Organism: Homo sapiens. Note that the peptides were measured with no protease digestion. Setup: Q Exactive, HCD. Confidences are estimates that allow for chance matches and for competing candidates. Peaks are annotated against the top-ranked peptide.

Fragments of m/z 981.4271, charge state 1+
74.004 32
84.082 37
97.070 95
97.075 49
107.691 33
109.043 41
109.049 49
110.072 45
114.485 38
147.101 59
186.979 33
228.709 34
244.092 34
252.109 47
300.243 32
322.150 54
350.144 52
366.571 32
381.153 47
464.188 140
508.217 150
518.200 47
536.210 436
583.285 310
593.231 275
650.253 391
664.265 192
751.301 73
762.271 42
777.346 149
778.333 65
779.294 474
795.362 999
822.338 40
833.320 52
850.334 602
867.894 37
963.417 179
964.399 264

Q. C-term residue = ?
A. The residue is leucine or isoleucine (L/I).

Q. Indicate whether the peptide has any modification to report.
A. Modifications to report: none.

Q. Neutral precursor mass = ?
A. 980.420 Da [(m/z − 1.00728) × 1].

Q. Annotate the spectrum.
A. 583.29 y5, 795.36 y7, 536.21 b5, 650.25 b6, 779.29 b7, 850.33 b8, 777.35 y7-H2O, 778.33 y7-NH3, 518.20 b5-H2O, 762.27 b7-NH3, 508.22 a5, 751.30 a7, 822.34 a8, 963.42 prec-H2O, 964.40 prec-NH3, 244.09 internal NE, 252.11 internal HN, 350.14 internal PDH, 381.15 internal HNE, 464.19 internal PDHN, 593.23 internal PDHNE, 664.27 internal PDHNEA, 110.07 imm H

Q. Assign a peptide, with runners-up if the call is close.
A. GEPDHNEAL (99%)

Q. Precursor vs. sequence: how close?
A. The theoretical value, m/z 981.4272, yields a relative error of -0.1 ppm.

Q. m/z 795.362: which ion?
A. Peak at m/z 795.362, assigned y7: the last 7 residues (PDHNEAL), charge 1+.

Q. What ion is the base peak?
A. The signal at m/z 795.362 is annotated y7: the last 7 residues (PDHNEAL), charge 1+.

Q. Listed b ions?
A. b5, b6, b7 and b8.